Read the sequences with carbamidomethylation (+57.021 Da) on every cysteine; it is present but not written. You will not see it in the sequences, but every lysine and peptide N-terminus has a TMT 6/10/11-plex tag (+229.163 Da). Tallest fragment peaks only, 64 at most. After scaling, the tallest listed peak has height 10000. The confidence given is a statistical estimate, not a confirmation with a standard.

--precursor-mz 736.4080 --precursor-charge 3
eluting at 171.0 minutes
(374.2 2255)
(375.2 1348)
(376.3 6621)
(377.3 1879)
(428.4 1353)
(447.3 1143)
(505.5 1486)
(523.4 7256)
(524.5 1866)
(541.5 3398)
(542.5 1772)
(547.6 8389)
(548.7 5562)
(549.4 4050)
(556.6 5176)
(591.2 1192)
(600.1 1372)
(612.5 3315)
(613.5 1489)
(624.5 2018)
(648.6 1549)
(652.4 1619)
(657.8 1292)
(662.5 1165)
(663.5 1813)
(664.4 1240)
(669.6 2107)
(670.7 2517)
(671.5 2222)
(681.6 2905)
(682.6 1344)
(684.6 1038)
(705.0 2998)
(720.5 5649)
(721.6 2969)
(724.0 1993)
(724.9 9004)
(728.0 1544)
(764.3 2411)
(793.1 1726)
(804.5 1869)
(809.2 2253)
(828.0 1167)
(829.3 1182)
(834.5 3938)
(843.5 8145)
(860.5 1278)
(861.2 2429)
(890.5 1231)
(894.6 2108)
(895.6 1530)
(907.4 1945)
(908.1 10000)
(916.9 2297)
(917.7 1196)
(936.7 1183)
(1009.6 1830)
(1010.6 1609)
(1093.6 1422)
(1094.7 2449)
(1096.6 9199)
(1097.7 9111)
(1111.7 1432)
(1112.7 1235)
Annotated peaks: 376.3: y1 +K, 523.4: y2 +F, 624.5: y3 +T, 681.6: y4 +G, 1111.7: y8, 556.6: y8++, 600.1: y9++ +S, 890.5: y15++, 428.4: b2 +VV, 541.5: b3 +I, 612.5: b4 +A, 894.6: b7 +GPQ, 1009.6: b8 +D, 505.5: b8++, 1096.6: b9 +S, 663.5: y4-H2O, 377.3: y1 isotope, 524.5: y2 isotope, 613.5: b4 isotope, 682.6: y4 isotope, 895.6: b7 isotope, 1112.7: y8 isotope
Likeliest peptide: VVIAGPQDSPFEGGTFK (near certain, 99%)
Mods: only the fixed ones; Chemical formula: C96[13C]8H161N21[15N]2O29; Precursor mass error: -0.8 ppm; Explained intensity: 34%; Bonds covered: 10 of 16; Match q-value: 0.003; Taxon: Homo sapiens; Precursor neutral mass: 2206.202 Da; Cleavage: one end was not made by the enzyme

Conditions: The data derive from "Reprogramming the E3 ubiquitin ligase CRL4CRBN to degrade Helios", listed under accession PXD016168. Material from Homo sapiens was analysed. The sample: run type: fraction series; strain: Jurkat; material: cells; health: T-cell acute lymphoblastic leukemia cell line; time: 4 hours; tmt channels: vehicle (DMSO) x3, ALV1 1 µM, ALV2 1 µM; fraction: 19. For digestion, trypsin was used. Data were collected with CID fragmentation on Orbitrap Fusion Lumos. Fragments were measured at unit resolution, so match them within 0.5 m/z.